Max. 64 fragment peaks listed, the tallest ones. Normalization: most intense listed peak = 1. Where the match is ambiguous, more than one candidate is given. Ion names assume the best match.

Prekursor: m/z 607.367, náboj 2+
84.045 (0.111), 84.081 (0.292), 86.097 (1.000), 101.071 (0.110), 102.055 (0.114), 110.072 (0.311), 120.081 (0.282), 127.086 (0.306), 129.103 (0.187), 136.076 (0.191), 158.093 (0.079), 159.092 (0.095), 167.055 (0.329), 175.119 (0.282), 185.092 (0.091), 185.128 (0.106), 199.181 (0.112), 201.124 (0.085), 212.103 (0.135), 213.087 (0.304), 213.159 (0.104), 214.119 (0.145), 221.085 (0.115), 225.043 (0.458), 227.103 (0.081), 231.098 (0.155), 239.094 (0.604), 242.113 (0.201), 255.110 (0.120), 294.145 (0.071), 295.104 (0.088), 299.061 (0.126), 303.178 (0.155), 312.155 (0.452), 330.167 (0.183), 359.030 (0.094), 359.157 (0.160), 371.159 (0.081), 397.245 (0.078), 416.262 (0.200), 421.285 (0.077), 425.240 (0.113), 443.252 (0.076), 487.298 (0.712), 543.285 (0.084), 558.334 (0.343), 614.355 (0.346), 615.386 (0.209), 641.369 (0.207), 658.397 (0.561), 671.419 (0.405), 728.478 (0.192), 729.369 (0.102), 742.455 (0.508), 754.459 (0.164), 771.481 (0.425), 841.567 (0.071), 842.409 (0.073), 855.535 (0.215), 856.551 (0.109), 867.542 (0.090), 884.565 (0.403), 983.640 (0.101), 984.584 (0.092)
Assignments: 84.045 imm(E-H2O), 86.097 imm(L/I), 101.071 imm(Q), 102.055 a(1)+, 158.093 y(1)-NH3+, 175.119 y(1)+, 185.128 AL internal, 201.124 TV internal, 213.087 b(2)-H2O+, 213.159 VL internal, 231.098 b(2)+, 303.178 y(2)+, 312.155 b(3)-H2O+, 330.167 b(3)+, 416.262 y(3)+, 425.240 b(4)-H2O+, 443.252 b(4)+, 487.298 y(4)+, 641.369 y(5)-NH3+, 658.397 y(5)+, 754.459 y(6)-NH3+, 771.481 y(6)+, 867.542 y(7)-NH3+, 884.565 y(7)+, 983.640 y(8)+
Ranking:
- ETVLIK[+43.0058]ALQR (strong)
Modifications: carbamylation on K6; Molecular formula: C53H96N16O16; Backbone bonds with an ion: 8 of 9; From protein: Large ribosomal subunit protein bL25 (rplY, Q9HVC4); Order taken from the database: E1-T2

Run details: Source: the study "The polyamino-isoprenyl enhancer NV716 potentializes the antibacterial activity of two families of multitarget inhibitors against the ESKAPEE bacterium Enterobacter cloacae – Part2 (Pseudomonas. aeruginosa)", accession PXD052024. The biological source of the sample is Pseudomonas aeruginosa BWHPSA046. Sample details: strain: PAO1; material: total cell lysate; extract: streptavidin enrichment of desthiobiotin-clicked proteins. Digestion enzyme: trypsin. The mass spectrometer was Q Exactive Plus. Fragment peaks have been charge-reduced to 1+ wherever their charge could be determined.